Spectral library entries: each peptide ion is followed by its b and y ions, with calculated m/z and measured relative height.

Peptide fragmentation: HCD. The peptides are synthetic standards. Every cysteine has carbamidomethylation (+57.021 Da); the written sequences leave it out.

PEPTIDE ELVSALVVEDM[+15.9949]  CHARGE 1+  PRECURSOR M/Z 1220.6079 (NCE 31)
166.053	13	y1
243.134	15	b2
281.080	36	y2
342.202	22	b3
410.123	15	y3
429.234	6	b4
500.271	62	b5
509.191	21	y4
608.260	10	y5
613.356	100	b6
712.424	41	b7
721.344	3	y6
811.492	7	b8

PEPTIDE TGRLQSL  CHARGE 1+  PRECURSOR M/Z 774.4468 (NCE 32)
132.102	10	y1
159.076	9	b2
219.134	6	y2
315.178	100	b3
347.193	25	y3
428.262	48	b4
460.277	12	y4
556.320	27	b5
616.378	13	y5
643.352	28	b6
673.399	13	y6

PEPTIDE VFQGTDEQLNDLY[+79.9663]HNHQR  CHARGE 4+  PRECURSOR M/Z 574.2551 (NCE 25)
175.119	3	y1
247.144	14	b2
303.178	2	y2
375.203	7	b3
426.179	4	y9+++
432.224	1	b4
463.874	7	y10+++
467.688	6	y6++
506.560	3	y11+++
524.230	18	y7++
533.272	1	b5
554.279	4	y4
581.743	29	y8++
587.916	4	y13+++
621.599	1	y14+++
638.765	100	y9++
640.606	7	y15+++
648.299	5	b6
683.292	13	y16+++
691.338	5	y5
695.307	75	y10++
732.315	7	y17+++
759.336	12	y11++
777.341	6	b7
823.857	8	y12++
881.371	11	y13++
905.400	10	b8
931.895	3	y14++
934.368	2	y6
960.405	11	y15++

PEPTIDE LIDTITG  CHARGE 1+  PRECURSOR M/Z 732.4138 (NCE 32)
177.087	11	y2
227.175	79	b2
290.171	4	y3
342.202	46	b3
443.250	100	b4
556.334	6	b5
657.382	5	b6

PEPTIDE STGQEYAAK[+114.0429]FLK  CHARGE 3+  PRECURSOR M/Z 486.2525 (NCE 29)
147.113	50	y1
189.087	51	b2
260.197	22	y2
325.205	3	y4++
360.724	12	y5++
374.167	11	b4
396.242	8	y6++
407.265	41	y3
477.774	7	y7++
503.210	30	b5
542.295	4	y8++
606.325	9	y9++
634.835	16	y10++
649.403	55	y4
666.273	10	b6
685.359	8	y11++
720.440	100	y5
737.310	4	b7
791.477	93	y6
954.541	49	y7
1083.583	41	y8
1211.642	2	y9

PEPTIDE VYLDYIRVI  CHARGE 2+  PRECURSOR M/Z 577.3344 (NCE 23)
132.102	2	y1
231.170	3	y2
263.139	59	b2
376.223	9	b3
387.271	10	y3
446.269	7	y7++
462.253	6	b7++
491.250	7	b4
500.355	14	y4
511.787	5	b8++
527.800	7	y8++
654.313	3	b5
663.419	18	y5
767.397	1	b6
778.446	51	y6
891.530	100	y7
923.499	5	b7
1022.567	3	b8
1054.593	13	y8

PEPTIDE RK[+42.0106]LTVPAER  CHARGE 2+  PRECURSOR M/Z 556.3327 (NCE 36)
175.119	100	y1
304.162	3	y2
320.711	1	b5++
327.214	4	b2
369.237	3	b6++
375.199	2	y3
440.298	4	b3
472.251	21	y4
541.346	14	b4
571.320	9	y5
640.414	72	b5
672.367	18	y6
785.452	36	y7
808.504	20	b7
937.547	43	b8
955.557	39	y8